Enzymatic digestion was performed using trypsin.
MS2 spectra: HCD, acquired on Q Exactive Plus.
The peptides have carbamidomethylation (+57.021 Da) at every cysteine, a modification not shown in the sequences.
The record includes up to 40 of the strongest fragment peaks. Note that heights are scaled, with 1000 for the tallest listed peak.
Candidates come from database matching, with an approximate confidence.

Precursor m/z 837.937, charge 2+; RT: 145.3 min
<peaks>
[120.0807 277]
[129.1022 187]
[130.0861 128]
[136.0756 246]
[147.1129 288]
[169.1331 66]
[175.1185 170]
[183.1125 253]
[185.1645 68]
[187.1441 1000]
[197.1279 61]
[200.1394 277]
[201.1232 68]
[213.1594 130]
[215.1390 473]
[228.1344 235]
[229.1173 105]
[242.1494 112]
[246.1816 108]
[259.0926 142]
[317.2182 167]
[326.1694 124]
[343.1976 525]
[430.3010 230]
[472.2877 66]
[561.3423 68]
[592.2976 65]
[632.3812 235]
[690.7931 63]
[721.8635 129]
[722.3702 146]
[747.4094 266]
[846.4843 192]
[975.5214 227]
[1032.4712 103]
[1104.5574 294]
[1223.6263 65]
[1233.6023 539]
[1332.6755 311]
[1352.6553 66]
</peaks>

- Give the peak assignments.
  y1 +K at 147.1129; y2 +V at 246.1816; y3 +A at 317.2182; y4 +L at 430.3010; y5 +M at 561.3423; y6 +A at 632.3812; y7 +D at 747.4094; y8 +V at 846.4843; y9 +E at 975.5214; y10 +E at 1104.5574; y11 +E at 1233.6023; y12 +V at 1332.6755; b2 +TL at 215.1390; b3 +Q at 343.1976; y1-H2O at 129.1022; y1-NH3 at 130.0861; y13-H2O²⁺ at 721.8635; b2-H2O at 197.1279; b3-NH3 at 326.1694; a2 at 187.1441; int QV-CO at 200.1394; int VE-CO at 201.1232; int QV at 228.1344; int VE at 229.1173; int LQ at 242.1494; int EE at 259.0926; y13-H2O²⁺ isotope at 722.3702

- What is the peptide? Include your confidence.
  TLQVEEEVDAMLAVK
Est. probability: 99%

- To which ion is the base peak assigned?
  The annotation at m/z 187.1441 is a2, which stands for the first 2 residues (TL), charge 1+, minus CO.

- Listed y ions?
  y1, y2, y3, y4, y5, y6, y7, y8, y9, y10, y11 and y12.

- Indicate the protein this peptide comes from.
  Synaptotagmin-1 (Syt1, P46096), residues 406 to 420.

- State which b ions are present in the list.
  b2 and b3.